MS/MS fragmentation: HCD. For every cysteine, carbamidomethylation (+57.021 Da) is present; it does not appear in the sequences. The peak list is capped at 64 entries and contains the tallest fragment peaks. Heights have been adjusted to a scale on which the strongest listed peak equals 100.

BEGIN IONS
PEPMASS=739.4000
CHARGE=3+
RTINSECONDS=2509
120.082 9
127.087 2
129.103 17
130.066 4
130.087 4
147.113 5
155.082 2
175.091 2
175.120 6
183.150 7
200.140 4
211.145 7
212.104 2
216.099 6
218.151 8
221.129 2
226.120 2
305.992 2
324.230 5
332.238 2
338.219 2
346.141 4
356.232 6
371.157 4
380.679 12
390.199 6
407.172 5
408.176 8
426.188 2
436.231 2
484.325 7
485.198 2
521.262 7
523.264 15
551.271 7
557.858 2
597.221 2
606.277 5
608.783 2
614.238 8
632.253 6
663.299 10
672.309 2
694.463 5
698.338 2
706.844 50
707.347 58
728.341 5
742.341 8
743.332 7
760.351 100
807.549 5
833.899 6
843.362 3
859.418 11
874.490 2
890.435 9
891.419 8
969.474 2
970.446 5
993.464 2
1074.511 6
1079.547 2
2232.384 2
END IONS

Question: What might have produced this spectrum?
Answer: KNIKPLLSTFSQVPGSENEK 0.90

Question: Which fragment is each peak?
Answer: 120.082 -> imm(F), 127.087 -> int PG-CO, 129.103 -> y1-H2O, 130.087 -> y1-NH3, 147.113 -> y1, 155.082 -> int PG, 183.150 -> int PL-CO, 211.145 -> int PL, 216.099 -> int SQ, 226.120 -> b2-NH3, 324.230 -> int PLL, 338.219 -> b3-H2O, 356.232 -> b3, 371.157 -> int PGSE, 380.679 -> y7^2+, 390.199 -> y3, 484.325 -> b4, 485.198 -> int PGSEN, 606.277 -> y5, 663.299 -> y6, 694.463 -> b6, 742.341 -> y7-H2O, 743.332 -> y7-NH3, 760.351 -> y7, 807.549 -> b7, 859.418 -> y8, 969.474 -> y9-H2O, 970.446 -> y9-NH3, 1074.511 -> y10

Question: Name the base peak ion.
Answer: That's y7 at m/z 760.351, in other words the last 7 residues (PGSENEK), charge 1+.

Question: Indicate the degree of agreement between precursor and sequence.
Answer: Error in ppm: -3.0 (calculated m/z 739.4022).

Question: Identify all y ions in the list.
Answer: y1, y3, y5, y6, y7, y8 and y10.